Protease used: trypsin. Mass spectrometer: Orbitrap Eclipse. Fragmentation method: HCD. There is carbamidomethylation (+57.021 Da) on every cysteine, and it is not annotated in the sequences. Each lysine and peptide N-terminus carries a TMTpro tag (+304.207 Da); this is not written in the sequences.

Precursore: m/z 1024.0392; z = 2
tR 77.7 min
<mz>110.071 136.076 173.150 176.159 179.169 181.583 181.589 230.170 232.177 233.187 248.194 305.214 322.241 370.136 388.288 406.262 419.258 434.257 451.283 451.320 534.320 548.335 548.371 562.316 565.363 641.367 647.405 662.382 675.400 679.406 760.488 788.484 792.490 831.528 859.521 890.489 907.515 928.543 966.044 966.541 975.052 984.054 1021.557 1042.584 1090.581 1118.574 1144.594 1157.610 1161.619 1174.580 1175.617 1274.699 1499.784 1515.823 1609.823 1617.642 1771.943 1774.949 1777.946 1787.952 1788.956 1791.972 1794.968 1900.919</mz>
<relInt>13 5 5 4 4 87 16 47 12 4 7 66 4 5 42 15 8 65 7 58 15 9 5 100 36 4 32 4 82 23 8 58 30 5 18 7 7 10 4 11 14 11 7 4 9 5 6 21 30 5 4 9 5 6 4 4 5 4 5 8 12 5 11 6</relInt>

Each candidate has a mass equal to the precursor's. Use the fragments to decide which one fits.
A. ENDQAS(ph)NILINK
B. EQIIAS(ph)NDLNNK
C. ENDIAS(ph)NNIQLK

Answer: B, EQIIAS(ph)NDLNNK.

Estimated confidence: 99%
Interpreted peaks: 305.214 (intact tag), 406.262 (a1), 434.257 (b1), 451.320 (y1), 534.320 (a2), 548.335 (y2-17), 562.316 (b2), 565.363 (y2), 647.405 (a3), 662.382 (y3-17), 675.400 (b3), 679.406 (y3), 760.488 (a4), 788.484 (b4), 792.490 (y4), 831.528 (a5), 859.521 (b5), 890.489 (y5-17), 907.515 (y5), 928.543 (b6-98), 975.052 (parent-98^2+), 1021.557 (y6), 1042.584 (b7-98), 1090.581 (y7-98), 1157.610 (b8-98), 1161.619 (y8-98), 1274.699 (y9-98)